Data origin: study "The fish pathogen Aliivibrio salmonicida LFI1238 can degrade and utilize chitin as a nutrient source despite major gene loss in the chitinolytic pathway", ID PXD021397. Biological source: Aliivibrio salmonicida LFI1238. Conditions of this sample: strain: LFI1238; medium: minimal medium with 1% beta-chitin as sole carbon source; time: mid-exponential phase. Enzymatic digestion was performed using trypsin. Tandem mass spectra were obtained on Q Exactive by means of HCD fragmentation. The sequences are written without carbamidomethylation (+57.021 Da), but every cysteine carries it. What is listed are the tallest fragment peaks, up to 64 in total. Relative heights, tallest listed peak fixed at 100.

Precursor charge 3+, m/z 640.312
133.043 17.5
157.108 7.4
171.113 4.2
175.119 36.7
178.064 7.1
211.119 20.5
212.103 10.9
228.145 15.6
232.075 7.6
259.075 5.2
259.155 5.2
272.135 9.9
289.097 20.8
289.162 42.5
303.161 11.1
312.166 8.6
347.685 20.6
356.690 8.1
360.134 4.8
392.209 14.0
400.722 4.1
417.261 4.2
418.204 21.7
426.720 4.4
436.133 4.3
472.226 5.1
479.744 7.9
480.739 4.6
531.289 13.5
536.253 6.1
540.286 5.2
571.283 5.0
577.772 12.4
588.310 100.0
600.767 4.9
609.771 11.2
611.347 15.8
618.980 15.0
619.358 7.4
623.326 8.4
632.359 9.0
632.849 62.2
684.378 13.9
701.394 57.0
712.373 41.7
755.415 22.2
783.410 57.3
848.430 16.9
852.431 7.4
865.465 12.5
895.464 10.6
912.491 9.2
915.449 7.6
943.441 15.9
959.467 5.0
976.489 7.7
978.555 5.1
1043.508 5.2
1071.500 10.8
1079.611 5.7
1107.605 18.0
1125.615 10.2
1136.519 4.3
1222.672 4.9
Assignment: ARPNTTAACQM(ox)LGLENR [very strong]
Modifications: oxidation on M11
Elemental formula: C76H131N27O27S2
Intensity explained: 76%
Observed mass: 1917.914 Da
Ion assignments:
133.043 17.5 = immonium C(cam)
157.108 7.4 = y1-H2O
171.113 4.2 = LG internal
175.119 36.7 = y1
178.064 7.1 = n/a
211.119 20.5 = b2-NH3
212.103 10.9 = PN internal
228.145 15.6 = b2
232.075 7.6 = AC internal
259.075 5.2 = n/a
259.155 5.2 = n/a
272.135 9.9 = y2-NH3
289.097 20.8 = CQ internal
289.162 42.5 = y2
303.161 11.1 = n/a
312.166 8.6 = b6-H2O++
347.685 20.6 = b7-H2O++
356.690 8.1 = b7++
360.134 4.8 = ACQ internal
392.209 14.0 = b8++
400.722 4.1 = n/a
417.261 4.2 = n/a
418.204 21.7 = y3
426.720 4.4 = n/a
436.133 4.3 = CQM(ox) internal
472.226 5.1 = b9++
479.744 7.9 = y8-H2O++
480.739 4.6 = n/a
531.289 13.5 = y4
536.253 6.1 = b10++
540.286 5.2 = b5
571.283 5.0 = y5-NH3
577.772 12.4 = n/a
588.310 100.0 = y5
600.767 4.9 = b11-H2O++
609.771 11.2 = b11++
611.347 15.8 = n/a
618.980 15.0 = p-CH4SO+++
619.358 7.4 = n/a
623.326 8.4 = b6-H2O
632.359 9.0 = n/a
632.849 62.2 = n/a
684.378 13.9 = a7
701.394 57.0 = y6
712.373 41.7 = b7
755.415 22.2 = a8
783.410 57.3 = b8
848.430 16.9 = y7
852.431 7.4 = n/a
865.465 12.5 = n/a
895.464 10.6 = n/a
912.491 9.2 = y8-CH4SO
915.449 7.6 = y16-H2O++
943.441 15.9 = b9
959.467 5.0 = y8-NH3
976.489 7.7 = y8
978.555 5.1 = n/a
1043.508 5.2 = a10
1071.500 10.8 = b10
1079.611 5.7 = n/a
1107.605 18.0 = n/a
1125.615 10.2 = n/a
1136.519 4.3 = y9
1222.672 4.9 = n/a